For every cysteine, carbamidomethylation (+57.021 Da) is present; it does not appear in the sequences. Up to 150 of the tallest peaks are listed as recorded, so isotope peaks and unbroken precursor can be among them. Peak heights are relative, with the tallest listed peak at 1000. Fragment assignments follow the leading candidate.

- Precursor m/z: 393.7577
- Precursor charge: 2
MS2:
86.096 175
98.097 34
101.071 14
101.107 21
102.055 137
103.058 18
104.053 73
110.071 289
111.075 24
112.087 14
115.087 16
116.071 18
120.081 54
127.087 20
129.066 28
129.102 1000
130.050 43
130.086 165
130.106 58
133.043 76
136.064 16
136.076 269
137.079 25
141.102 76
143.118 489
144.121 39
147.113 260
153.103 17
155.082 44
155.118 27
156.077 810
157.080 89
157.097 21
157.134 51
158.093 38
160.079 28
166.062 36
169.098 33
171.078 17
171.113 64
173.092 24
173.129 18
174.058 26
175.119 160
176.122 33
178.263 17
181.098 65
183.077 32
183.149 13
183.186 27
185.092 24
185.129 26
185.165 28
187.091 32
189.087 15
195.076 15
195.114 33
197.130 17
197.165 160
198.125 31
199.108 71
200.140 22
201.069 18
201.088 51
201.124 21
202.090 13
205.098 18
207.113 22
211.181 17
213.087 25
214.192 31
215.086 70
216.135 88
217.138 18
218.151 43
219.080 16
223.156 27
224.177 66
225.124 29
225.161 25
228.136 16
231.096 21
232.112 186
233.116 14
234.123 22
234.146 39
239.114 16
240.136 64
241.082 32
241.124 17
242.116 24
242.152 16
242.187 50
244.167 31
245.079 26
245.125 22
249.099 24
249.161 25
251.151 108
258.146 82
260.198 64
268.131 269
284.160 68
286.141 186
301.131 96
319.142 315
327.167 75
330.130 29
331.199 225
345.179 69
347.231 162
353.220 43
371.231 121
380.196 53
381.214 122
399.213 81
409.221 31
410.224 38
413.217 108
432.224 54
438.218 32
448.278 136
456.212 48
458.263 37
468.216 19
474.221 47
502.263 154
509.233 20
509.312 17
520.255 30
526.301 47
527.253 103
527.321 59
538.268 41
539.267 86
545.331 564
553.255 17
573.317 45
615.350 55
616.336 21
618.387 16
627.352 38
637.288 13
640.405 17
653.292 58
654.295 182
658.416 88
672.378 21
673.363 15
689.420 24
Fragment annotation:
147.113 y(1)
260.198 y(2)
347.231 y(3)
448.278 y(4)
545.331 y(5)
658.416 y(6)
242.187 b(2)
527.321 b(5)
640.405 b(6)
129.102 y(1)-H2O
130.086 y(1)-NH3
224.177 b(2)-H2O
225.161 b(2)-NH3
509.312 b(5)-H2O
101.107 a(1)
214.192 a(2)
86.096 immonium L/I
130.106 y(1)-H2O isotope
Proposed sequence: KLPTSLK (0.99)
Modifications: none | Matched intensity: 26% | Cleavages seen: 6 of 6 | Organism: Mus musculus | Order taken from the database: none

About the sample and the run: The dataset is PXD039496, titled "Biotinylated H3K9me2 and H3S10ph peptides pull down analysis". The specimen is from Mus musculus. Experimental condition: strain: EGFP-SSC cell line; material: spermatogonial stem cell lysate; treatment: H3S10ph peptide bait; time: 48 h differentiation co-culture; extract: biotin-streptavidin peptide pull-down, on-bead digest. The digesting enzyme was trypsin. Tandem mass spectra were obtained on Orbitrap Fusion Lumos. Fragment peaks have been charge-reduced to 1+ wherever their charge could be determined.